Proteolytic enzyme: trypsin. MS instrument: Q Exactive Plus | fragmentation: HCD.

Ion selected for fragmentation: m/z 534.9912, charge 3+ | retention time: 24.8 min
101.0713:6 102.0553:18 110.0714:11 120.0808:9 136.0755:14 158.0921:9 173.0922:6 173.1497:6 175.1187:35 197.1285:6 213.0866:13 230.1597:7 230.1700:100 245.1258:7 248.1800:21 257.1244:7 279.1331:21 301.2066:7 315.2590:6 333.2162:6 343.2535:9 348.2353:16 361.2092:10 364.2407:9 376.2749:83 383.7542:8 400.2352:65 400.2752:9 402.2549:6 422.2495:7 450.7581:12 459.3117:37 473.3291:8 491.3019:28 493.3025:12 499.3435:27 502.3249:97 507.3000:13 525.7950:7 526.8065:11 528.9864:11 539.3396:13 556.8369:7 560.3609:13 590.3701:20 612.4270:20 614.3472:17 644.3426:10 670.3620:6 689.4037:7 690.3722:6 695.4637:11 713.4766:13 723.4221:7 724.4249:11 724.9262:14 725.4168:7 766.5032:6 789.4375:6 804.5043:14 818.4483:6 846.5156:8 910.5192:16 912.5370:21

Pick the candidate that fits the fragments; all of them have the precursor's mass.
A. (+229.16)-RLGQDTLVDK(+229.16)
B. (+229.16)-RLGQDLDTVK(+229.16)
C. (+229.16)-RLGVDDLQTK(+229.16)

Choice A ((+229.16)-RLGQDTLVDK(+229.16)). For the b and y ions, the match counts are 9 for A, 5 for B and 2 for C.

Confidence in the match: 99%
Annotated peaks: Q immonium (101.0713); intact tag (230.1700); y1 (376.2749); b5^2+ (400.2352); b6^2+ (450.7581); y2 (491.3019); b7^2+ (507.3000); precursor-H2O^3+ (528.9864); b8^2+ (556.8369); y3 (590.3701); b9^2+ (614.3472); y5 (804.5043)